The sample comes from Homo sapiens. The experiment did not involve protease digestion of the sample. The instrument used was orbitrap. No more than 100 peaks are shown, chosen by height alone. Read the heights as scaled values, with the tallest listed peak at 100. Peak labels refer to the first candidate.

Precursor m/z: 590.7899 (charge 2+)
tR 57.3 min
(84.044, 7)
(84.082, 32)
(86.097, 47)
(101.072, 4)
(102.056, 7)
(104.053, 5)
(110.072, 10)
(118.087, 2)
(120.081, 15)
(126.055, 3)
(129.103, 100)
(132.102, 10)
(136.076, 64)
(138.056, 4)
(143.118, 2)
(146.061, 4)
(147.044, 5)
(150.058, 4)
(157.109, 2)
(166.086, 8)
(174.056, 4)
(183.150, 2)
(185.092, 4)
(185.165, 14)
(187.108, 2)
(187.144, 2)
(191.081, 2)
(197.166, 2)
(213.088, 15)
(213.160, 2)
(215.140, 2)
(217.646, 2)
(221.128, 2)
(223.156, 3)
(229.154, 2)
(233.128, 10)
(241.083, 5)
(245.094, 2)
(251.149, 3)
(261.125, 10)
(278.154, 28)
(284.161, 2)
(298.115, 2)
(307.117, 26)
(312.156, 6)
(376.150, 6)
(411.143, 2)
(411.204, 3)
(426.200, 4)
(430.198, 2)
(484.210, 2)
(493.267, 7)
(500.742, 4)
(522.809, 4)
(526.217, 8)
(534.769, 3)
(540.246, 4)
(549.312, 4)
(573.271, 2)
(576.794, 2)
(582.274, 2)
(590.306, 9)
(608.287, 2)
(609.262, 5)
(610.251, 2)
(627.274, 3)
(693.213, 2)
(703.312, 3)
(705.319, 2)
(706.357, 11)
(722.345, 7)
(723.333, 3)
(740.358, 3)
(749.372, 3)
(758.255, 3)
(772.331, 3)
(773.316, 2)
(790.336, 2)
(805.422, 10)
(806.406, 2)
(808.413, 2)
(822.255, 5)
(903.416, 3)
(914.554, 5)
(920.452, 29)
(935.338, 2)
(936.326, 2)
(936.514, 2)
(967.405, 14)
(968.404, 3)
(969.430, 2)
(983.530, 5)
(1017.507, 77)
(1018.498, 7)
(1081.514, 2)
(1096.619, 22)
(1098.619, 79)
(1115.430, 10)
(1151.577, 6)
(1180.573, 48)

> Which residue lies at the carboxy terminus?
Methionine, symbol M.

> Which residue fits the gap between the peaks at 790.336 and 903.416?
Gap of 113.080 observed, consistent with residue mass 113.084 for leucine or isoleucine (L/I).

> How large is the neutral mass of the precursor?
Subtract 1.00728 from the m/z and multiply the result by 2: 1179.565 Da.

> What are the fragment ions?
* 150.058 = y_1 +M
* 278.154 = y_2 +K
* 706.357 = y_6
* 805.422 = y_7 +V
* 920.452 = y_8 +D
* 1017.507 = y_9 +P
* 261.125 = b_2 +YP
* 376.150 = b_3 +D
* 703.312 = b_6 +VNN
* 790.336 = b_7 +S
* 903.416 = b_8 +I
* 500.742 = y_9-NH3^2+
* 772.331 = b_7-H2O
* 773.316 = b_7-NH3
* 233.128 = a_2
* 582.274 = precursor-NH3^2+
* 1180.573 = precursor
* 312.156 = PDV internal
* 426.200 = PDVN internal
* 540.246 = PDVNN internal
* 627.274 = PDVNNS internal
* 84.082 = imm(K-NH3)
* 86.097 = imm(L/I)
* 104.053 = imm(M)
* 136.076 = imm(Y)

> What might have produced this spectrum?
YPDVNNSIKM [99%]

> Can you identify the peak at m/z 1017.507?
At m/z 1017.507: y_9, corresponding to the last 9 residues (PDVNNSIKM), charge 1+.

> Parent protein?
Vacuolar protein sorting-associated protein 26A (VPS26A, O75436), residues 157 to 166.

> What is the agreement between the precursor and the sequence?
m/z calculated: 590.7870. Resulting error: +4.9 ppm.